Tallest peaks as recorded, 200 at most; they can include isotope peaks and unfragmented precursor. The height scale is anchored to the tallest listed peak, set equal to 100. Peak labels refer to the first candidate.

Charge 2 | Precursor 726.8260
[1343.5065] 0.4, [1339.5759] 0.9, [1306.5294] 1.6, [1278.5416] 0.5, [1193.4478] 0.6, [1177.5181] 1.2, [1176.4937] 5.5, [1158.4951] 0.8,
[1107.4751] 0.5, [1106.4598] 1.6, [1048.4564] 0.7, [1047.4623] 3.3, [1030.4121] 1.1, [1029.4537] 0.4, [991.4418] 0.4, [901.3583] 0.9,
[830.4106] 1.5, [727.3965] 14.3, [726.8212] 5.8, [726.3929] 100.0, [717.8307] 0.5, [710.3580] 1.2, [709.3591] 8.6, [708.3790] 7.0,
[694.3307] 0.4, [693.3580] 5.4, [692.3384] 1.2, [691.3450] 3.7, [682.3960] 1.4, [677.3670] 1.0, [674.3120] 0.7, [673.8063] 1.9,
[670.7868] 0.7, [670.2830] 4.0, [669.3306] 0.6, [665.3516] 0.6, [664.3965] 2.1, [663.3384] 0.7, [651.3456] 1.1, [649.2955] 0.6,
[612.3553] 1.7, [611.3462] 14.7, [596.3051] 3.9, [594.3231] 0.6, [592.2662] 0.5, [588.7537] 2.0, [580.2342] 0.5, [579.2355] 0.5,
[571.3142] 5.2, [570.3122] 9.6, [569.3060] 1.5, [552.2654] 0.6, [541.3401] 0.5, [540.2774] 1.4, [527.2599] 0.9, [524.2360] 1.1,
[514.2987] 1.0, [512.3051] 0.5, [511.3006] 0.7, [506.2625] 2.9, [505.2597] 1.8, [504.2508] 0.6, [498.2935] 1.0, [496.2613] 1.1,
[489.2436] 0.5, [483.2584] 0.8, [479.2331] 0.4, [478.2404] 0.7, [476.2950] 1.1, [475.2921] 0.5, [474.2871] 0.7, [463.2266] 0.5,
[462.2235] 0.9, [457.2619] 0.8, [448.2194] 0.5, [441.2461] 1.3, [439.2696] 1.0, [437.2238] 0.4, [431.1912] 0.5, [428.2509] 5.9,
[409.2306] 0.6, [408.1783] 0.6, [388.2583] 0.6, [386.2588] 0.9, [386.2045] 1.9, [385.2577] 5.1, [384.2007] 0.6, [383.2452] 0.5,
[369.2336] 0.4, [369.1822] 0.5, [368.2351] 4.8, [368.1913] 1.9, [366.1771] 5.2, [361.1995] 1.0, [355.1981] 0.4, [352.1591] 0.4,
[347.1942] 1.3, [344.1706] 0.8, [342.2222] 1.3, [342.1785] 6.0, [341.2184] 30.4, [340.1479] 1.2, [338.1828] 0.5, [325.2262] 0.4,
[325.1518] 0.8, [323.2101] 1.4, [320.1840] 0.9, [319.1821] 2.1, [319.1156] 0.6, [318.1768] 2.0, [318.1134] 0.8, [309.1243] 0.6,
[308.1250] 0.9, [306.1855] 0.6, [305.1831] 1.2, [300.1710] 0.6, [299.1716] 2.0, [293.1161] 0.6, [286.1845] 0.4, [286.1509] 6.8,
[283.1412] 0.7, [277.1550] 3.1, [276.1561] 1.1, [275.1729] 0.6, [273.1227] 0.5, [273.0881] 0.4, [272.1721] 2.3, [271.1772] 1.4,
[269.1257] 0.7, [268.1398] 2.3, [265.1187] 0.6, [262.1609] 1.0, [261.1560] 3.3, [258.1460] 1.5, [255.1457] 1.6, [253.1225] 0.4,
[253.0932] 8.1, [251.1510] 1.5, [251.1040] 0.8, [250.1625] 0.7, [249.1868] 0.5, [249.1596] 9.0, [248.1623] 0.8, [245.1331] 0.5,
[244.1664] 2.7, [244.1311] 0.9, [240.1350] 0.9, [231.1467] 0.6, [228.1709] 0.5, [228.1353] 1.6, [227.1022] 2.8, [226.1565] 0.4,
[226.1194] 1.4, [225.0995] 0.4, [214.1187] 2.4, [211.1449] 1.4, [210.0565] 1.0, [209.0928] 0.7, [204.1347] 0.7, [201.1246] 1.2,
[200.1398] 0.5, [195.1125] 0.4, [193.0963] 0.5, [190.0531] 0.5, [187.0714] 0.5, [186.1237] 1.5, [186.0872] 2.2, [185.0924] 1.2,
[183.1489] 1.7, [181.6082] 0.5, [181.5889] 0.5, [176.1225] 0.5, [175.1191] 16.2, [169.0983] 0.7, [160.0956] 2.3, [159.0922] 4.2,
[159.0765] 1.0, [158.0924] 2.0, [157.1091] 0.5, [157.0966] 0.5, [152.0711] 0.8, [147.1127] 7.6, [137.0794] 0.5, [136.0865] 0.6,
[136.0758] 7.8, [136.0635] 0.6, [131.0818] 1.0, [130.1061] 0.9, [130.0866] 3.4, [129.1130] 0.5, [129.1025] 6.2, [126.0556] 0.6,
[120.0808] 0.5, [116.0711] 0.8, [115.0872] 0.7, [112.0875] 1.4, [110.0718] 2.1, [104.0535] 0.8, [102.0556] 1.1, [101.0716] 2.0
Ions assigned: E immonium = 102.0556, R-NH3 immonium = 112.0875, y1-H2O = 129.1025, R immonium = 129.1130, y1-NH3 = 130.0866, y1-H2O+i = 130.1061, Y immonium = 136.0758, Y immonium+i = 137.0794, y1 = 147.1127, a2 = 249.1596, a2+i = 250.1625, y2-H2O = 258.1460, y2 = 276.1561, b2 = 277.1550, y3 = 347.1942, y4 = 462.2235, y4+i = 463.2266, y9^2 = 524.2360, y10-NH3^2 = 580.2342, y10^2 = 588.7537, y11^2 = 670.2830, y11^2+i = 670.7868, parent-H2O^2 = 717.8307, y7 = 830.4106, b8 = 991.4418, y9-H2O = 1029.4537, y9-NH3 = 1030.4121, y9 = 1047.4623, y9+i = 1048.4564, b9 = 1106.4598, y10-H2O = 1158.4951, y10 = 1176.4937, b10 = 1177.5181, a11 = 1278.5416, b11 = 1306.5294, y11 = 1339.5759
Interpretation: LYEGC[+57.0215]PRDDAEK
Conf.: 0.99
Mods: carbamidomethylation on C5 | Calculated mass: 1451.6351 Da | Observed mass: 1451.637 Da | Residues whose order the peaks leave open: G4-C5, P6-D8

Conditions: The study's record names Caenorhabditis elegans and Homo sapiens. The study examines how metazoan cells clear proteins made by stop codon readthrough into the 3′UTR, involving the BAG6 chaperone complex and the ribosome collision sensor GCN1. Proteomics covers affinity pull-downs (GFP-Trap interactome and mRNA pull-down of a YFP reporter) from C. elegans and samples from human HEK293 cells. Digestion: trypsin. Acquisition: HCD on Q Exactive HF.